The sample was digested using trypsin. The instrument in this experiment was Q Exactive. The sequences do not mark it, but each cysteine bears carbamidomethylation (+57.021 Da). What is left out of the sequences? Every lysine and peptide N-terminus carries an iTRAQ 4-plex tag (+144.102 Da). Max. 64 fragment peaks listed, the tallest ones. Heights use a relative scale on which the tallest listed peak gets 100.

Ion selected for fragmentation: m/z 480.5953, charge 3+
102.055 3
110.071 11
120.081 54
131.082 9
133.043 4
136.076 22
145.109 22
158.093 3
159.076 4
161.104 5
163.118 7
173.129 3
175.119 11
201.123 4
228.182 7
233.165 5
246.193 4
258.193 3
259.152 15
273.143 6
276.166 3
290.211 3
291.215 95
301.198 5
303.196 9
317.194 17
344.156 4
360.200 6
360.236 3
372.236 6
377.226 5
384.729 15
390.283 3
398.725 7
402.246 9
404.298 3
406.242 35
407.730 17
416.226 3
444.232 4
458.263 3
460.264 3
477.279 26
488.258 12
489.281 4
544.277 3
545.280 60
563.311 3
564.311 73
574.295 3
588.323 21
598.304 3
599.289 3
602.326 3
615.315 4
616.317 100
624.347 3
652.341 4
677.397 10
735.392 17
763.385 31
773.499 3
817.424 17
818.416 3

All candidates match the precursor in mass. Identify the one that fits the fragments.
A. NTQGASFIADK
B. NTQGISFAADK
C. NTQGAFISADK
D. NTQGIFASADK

Option C, NTQGAFISADK. Number of matched b and y ions: 8 for A, 7 for B, 11 for C and 8 for D.

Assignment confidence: almost certain, 99%
Assignments: 120.081: immonium F | 131.082: int. SA-CO | 145.109: tag ion | 159.076: int. SA | 173.129: int. IS-CO | 201.123: int. IS | 259.152: b(1) | 291.215: y(1) | 360.200: b(2) | 406.242: y(2) | 460.264: a(3) | 477.279: y(3) | 488.258: b(3) | 545.280: b(4) | 564.311: y(4) | 588.323: a(5) | 598.304: b(5)-H2O | 599.289: b(5)-NH3 | 616.317: b(5) | 677.397: y(5) | 735.392: a(6) | 763.385: b(6)